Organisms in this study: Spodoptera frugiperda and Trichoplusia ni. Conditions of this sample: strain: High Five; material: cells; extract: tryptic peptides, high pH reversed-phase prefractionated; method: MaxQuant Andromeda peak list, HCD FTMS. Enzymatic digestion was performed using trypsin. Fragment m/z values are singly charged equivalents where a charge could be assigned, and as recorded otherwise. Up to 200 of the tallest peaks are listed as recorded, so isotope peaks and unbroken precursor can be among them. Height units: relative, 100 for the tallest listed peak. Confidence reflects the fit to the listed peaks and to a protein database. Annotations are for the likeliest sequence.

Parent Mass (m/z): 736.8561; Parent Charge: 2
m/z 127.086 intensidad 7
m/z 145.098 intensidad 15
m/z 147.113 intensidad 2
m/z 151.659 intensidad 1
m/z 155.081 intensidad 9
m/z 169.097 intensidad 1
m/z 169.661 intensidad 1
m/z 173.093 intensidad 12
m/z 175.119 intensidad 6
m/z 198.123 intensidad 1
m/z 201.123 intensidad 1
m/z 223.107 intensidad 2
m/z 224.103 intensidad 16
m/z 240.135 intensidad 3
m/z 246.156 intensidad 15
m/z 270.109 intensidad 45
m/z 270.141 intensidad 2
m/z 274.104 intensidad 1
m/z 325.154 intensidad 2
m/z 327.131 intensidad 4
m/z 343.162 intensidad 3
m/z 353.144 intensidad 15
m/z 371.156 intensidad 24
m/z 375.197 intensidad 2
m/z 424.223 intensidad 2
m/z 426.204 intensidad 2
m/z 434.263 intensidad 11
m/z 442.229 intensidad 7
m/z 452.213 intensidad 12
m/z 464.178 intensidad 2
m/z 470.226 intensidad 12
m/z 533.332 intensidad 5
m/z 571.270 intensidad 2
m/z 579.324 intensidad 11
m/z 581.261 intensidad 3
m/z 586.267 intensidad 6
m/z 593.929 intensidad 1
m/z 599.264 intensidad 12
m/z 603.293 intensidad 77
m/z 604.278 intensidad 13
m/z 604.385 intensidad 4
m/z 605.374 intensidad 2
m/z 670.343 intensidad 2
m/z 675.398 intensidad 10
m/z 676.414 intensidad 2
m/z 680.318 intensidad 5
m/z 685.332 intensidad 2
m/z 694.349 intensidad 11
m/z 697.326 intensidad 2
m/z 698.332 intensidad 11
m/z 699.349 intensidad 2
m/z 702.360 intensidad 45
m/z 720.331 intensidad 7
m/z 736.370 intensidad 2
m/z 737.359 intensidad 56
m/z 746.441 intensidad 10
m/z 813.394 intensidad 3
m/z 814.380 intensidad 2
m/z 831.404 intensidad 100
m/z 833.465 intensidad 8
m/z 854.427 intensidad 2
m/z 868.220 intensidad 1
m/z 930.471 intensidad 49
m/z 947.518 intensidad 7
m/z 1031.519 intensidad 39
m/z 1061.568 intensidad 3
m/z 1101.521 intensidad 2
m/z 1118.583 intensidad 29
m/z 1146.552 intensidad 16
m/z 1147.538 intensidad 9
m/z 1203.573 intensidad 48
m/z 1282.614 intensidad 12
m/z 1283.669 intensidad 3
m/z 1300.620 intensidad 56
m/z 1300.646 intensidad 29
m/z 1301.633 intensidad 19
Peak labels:
a2: 145.098
b2-H2O: 155.081
b2: 173.093
y1: 175.119
internal-TV: 201.123
y2: 246.156
internal-PGD: 270.109
internal-GDT: 274.104
internal-TPGD: 371.156
y3: 375.197
internal-PGDTV: 470.226
y5-NH3: 586.267
internal-PGDTVE: 599.264
y5: 603.293
y6-NH3: 685.332
y6: 702.360
y7-H2O: 813.394
y7-NH3: 814.380
y7: 831.404
y8: 930.471
y9: 1031.519
y10: 1146.552
y11: 1203.573
y12-H2O: 1282.614
y12: 1300.620
y12 isotope: 1301.633
Possible sequences:
#1 ATPGDTVEVPMEAR [firm, 99%]
Theoretical neutral mass: 1471.6977 Da; Share of listed intensity explained: 64%; Bonds covered: 11 of 13; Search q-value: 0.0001; Protein match: WD repeat-containing protein 43 (LOC113505087, A0A7E5WTB8); Position in protein: 421-434; Organism: Trichoplusia ni; Order not fixed by the main ion series: A1-T2, P10-M11